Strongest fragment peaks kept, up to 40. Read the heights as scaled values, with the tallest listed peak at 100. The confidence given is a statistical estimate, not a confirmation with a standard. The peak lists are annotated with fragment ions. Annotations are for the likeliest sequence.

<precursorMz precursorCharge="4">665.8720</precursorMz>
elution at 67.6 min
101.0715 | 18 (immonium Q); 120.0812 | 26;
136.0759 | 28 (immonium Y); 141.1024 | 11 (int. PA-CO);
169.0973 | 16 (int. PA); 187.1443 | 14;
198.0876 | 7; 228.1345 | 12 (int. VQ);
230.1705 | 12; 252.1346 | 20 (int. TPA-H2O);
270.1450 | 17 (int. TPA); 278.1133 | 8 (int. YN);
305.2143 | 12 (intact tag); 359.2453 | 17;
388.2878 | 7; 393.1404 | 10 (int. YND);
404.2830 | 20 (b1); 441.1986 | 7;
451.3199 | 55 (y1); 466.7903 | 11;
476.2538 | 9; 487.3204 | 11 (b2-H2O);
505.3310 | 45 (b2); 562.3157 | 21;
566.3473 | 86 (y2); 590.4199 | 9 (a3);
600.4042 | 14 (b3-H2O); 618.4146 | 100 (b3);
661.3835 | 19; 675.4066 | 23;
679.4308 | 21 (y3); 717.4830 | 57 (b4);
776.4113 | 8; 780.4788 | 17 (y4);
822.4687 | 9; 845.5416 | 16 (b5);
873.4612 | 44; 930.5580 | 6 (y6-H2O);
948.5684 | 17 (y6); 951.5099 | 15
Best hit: (tmtpro)-VTIVQSSTVYNDTPATIDK(tmtpro) - 65%; else (tmtpro)-VTIVQSSTVYNDTPATLDK(tmtpro) - 35%
The I/L forms fit the peaks equally well.

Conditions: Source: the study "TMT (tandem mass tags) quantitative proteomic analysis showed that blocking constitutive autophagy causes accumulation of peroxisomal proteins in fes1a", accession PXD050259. Species: Arabidopsis thaliana. Nine-day-old seedlings were lysed in SDT buffer, digested with trypsin by FASP, and 100 µg peptides per sample were TMT-labelled. The pooled peptides were fractionated and analysed by LC-MS/MS on a Q Exactive HF. Experimental condition: material: seedlings; medium: MS solid medium. Cleaved with trypsin. Mass spectrometer: Q Exactive HF. Fragmentation method: HCD.